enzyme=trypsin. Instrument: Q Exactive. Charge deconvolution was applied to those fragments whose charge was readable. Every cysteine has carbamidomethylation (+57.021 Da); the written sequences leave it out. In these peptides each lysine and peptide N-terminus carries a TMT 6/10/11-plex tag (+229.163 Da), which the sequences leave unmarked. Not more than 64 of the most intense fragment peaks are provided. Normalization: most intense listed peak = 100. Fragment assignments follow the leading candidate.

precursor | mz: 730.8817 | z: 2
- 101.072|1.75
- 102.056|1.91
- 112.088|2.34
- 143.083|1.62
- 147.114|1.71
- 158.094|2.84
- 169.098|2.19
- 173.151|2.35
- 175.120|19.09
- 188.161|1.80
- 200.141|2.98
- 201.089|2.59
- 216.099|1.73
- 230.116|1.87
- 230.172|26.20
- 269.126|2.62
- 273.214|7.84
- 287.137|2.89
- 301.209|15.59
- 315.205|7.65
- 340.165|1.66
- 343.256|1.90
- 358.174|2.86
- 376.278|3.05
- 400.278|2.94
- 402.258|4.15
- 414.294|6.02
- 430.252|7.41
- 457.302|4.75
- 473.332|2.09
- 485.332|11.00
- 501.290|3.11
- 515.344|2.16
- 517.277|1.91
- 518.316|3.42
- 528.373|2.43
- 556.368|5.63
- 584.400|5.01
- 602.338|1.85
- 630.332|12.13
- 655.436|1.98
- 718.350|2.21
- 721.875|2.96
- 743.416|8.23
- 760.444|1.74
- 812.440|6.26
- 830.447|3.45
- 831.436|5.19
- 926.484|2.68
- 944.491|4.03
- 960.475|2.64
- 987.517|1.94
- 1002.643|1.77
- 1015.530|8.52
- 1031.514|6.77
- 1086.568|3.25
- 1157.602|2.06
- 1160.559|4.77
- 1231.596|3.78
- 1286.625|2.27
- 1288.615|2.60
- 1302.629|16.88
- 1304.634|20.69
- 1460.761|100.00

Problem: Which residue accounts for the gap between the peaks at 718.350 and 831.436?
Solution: gap=113.086; residue=leucine or isoleucine (L/I); residue mass=113.084

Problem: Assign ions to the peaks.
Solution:
175.120 → y_1 +R
517.277 → y_5
718.350 → y_7 +SN
831.436 → y_8 +L
960.475 → y_9 +E
1031.514 → y_10 +A
1160.559 → y_11 +E
301.209 → b_1 +A
430.252 → b_2 +E
501.290 → b_3 +A
630.332 → b_4 +E
743.416 → b_5 +L
830.447 → b_6 +S
944.491 → b_7 +N
1015.530 → b_8 +A
1086.568 → b_9 +A
1157.602 → b_10 +A
158.094 → y_1-NH3
287.137 → y_2-NH3
358.174 → y_3-NH3
812.440 → b_6-H2O
926.484 → b_7-H2O
273.214 → a_1
402.258 → a_2
602.338 → a_4
721.875 → prec-H2O++
1460.761 → prec
102.056 → immonium E
112.088 → immonium R-NH3
230.172 → cleaved tag

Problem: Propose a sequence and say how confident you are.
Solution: {"AEAELSNAAAER": "firm, 99%"}

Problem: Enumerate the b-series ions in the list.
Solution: b1, b2, b3, b4, b5, b6, b7, b8, b9 and b10.

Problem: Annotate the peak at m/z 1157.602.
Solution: The peak at m/z 1157.602 comes from b_10, that is, the first 10 residues (AEAELSNAAA), charge 1+.

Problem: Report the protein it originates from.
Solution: DNA-binding protein HU family (hupB3, Q0K1U9), residues 12 to 23.